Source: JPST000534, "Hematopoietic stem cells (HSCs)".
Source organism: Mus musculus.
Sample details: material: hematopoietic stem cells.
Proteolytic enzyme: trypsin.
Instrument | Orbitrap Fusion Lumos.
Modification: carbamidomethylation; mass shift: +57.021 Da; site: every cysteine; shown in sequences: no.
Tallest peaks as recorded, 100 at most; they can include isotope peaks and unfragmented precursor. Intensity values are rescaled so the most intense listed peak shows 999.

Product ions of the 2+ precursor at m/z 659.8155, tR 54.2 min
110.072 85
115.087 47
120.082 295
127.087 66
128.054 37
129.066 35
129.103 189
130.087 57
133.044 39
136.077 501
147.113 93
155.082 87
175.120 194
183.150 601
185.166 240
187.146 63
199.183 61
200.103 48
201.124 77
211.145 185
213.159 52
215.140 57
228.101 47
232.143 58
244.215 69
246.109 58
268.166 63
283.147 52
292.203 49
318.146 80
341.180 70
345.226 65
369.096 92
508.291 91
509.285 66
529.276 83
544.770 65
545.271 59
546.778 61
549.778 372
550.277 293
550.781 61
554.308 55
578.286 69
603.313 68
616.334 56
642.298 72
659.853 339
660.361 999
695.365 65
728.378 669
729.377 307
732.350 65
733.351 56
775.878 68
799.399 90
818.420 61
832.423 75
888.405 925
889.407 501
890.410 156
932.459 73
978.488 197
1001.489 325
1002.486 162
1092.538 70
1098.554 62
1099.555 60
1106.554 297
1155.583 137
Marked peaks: 175.120 y1 | 232.143 y2 | 345.226 y3 | 508.291 y4 | 728.378 y6 | 888.405 y7 | 1001.489 y8 | 1098.554 y9 | 549.778 y9++ | 1155.583 y10 | 578.286 y10++ | 318.146 b3 | 127.087 int(GP-CO) | 155.082 int(GP) | 183.150 int(PL-CO) | 211.145 int(PL) | 268.166 int(GPL) | 133.044 C(cam) immonium | 136.077 Y immonium | 550.277 y9++ M+1 | 550.781 y9++ M+2 | 729.377 y6 M+1 | 889.407 y7 M+1 | 890.410 y7 M+2 | 1002.486 y8 M+1 | 1099.555 y9 M+1
Proposed peptides:
- YGPLCGYYLGR [99%]
Modified residues: only the fixed ones
Mass error: -0.9 ppm
Intensity explained: 56%
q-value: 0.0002
Taxon: Mus musculus
Precursor neutral mass: 1317.616 Da
Order not shown by the fragments: G6-Y7